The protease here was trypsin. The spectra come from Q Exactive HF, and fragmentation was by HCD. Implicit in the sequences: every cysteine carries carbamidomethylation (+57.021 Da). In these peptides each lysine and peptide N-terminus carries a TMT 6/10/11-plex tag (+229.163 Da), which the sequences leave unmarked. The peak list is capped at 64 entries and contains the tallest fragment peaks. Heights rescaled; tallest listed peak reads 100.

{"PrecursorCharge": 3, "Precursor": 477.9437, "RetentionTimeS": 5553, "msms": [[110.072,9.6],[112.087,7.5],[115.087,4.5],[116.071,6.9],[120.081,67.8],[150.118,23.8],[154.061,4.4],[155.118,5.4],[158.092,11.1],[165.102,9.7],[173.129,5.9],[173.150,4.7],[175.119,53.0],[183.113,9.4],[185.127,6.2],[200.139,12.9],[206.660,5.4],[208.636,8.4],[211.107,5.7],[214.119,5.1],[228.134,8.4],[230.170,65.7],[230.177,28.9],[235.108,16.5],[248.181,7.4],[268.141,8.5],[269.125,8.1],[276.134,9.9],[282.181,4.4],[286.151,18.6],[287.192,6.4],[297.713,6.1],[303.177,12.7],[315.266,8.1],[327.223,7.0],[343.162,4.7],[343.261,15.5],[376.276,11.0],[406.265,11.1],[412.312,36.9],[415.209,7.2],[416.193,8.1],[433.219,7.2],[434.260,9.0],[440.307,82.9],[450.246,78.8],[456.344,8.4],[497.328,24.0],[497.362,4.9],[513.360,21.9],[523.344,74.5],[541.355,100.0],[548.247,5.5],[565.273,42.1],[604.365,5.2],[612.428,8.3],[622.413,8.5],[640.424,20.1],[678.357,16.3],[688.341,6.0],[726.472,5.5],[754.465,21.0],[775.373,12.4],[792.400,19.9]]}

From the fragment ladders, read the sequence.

In neutral form, the 3+ precursor at m/z 477.9437 has a mass of 1430.809 Da.

y series (read from the C-terminus; start 19.018, water plus a proton):
y1 175.119: +156.101 = R
y2 303.177: +128.058 = Q
y3 450.246: +147.069 = F
y4 565.273: +115.027 = D
y5 678.357: +113.084 = L/I
y6 792.400: +114.043 = N
Step from the final y ion to the whole peptide (MH+): 639.42 = a stretch that the mass alone does not identify

With a proton (1.007) as the starting point, the b ladder from the N-terminus reads:
b1 327.223: +326.216 = P with the terminal +229.16
b2 440.307: +113.084 = L/I
b3 541.355: +101.048 = T
b4 640.424: +99.069 = V
b5 754.465: +114.041 = N

PLTVNLDFQR is the matched peptide, and its calculated mass is 1430.808 Da. Telling L from I takes more than these masses.

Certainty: 0.99
Peaks accounted for:
- immonium R-NH3, 112.087
- immonium F, 120.081
- y1-NH3, 158.092
- y1, 175.119
- internal NL-CO, 200.139
- internal VN, 214.119
- internal NL, 228.134
- tag ion, 230.170
- internal FQ, 276.134
- y2-NH3, 286.151
- y2, 303.177
- b1, 327.223
- internal NLD, 343.162
- a2, 412.312
- y3-NH3, 433.219
- b2, 440.307
- y3, 450.246
- a3, 513.360
- b3-H2O, 523.344
- b3, 541.355
- y4-NH3, 548.247
- y4, 565.273
- a4, 612.428
- b4-H2O, 622.413
- b4, 640.424
- y5, 678.357
- a5, 726.472
- b5, 754.465
- y6-NH3, 775.373
- y6, 792.400